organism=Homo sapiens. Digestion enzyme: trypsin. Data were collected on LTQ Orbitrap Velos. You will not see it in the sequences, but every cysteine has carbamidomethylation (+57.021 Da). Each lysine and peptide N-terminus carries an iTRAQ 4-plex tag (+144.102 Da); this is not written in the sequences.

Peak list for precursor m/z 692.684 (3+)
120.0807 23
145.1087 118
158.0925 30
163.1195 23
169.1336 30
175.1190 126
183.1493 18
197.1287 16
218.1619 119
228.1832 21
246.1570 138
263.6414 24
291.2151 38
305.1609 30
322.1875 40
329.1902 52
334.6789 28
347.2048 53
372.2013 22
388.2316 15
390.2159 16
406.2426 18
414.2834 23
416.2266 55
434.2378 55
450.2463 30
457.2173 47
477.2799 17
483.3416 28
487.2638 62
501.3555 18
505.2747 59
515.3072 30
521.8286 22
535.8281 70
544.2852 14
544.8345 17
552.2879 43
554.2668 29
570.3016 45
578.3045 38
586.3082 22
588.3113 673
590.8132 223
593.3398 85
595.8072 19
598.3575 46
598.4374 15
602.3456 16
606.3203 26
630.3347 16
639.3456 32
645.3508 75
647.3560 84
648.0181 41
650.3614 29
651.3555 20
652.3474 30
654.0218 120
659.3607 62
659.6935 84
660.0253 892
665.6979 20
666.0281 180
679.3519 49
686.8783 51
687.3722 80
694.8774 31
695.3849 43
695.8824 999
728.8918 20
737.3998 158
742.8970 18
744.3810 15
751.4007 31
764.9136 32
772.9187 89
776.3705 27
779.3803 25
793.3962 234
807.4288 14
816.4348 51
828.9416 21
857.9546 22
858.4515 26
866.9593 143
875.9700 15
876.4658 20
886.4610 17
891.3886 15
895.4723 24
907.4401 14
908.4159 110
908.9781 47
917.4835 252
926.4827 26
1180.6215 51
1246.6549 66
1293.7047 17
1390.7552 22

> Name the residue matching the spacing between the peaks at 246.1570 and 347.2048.
Gap: 101.0478 | Match: threonine (T) | Residue mass: 101.0477

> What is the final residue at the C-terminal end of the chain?
R, arginine.

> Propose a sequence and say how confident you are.
TTSAT[Phospho]PLKDNTQQFR
Confidence: 0.99

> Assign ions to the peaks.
{"imm F": 120.0807, "tag ion": 145.1087, "y1-NH3+": 158.0925, "y1+": 175.1190, "a1+": 218.1619, "b1+": 246.1570, "y2-NH3+": 305.1609, "y2+": 322.1875, "b2-H2O+": 329.1902, "b2+": 347.2048, "KD internal": 388.2316, "a3+": 406.2426, "b3-H2O+": 416.2266, "b3+": 434.2378, "y3+": 450.2463, "a4+": 477.2799, "PLK internal": 483.3416, "b4-H2O+": 487.2638, "b4+": 505.2747, "b8-H3PO4++": 535.8281, "y4+": 578.3045, "b5-H3PO4+": 588.3113, "y8++": 590.8132, "b9-H3PO4++": 593.3398, "y9++": 647.3560, "b10-H3PO4++": 650.3614, "precursor-H3PO4+++": 660.0253, "y5+": 679.3519, "y10-H2O++": 686.8783, "y10-NH3++": 687.3722, "y10++": 695.8824, "y11-H3PO4++": 737.3998, "b12-H3PO4++": 764.9136, "y12-H3PO4++": 772.9187, "y6-NH3+": 776.3705, "y6+": 793.3962, "y13-H3PO4++": 816.4348, "b13-H3PO4++": 828.9416, "y14-H3PO4++": 866.9593, "y7-NH3+": 891.3886, "y14-NH3++": 907.4401, "y7+": 908.4159, "y8+": 1180.6215, "y9+": 1293.7047, "y10+": 1390.7552}

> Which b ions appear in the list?
b1, b2, b3 and b4.

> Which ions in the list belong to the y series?
y1, y2, y3, y4, y5, y6, y7, y8, y9 and y10.

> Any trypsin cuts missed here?
No cut occurred after K8, so the count is 1.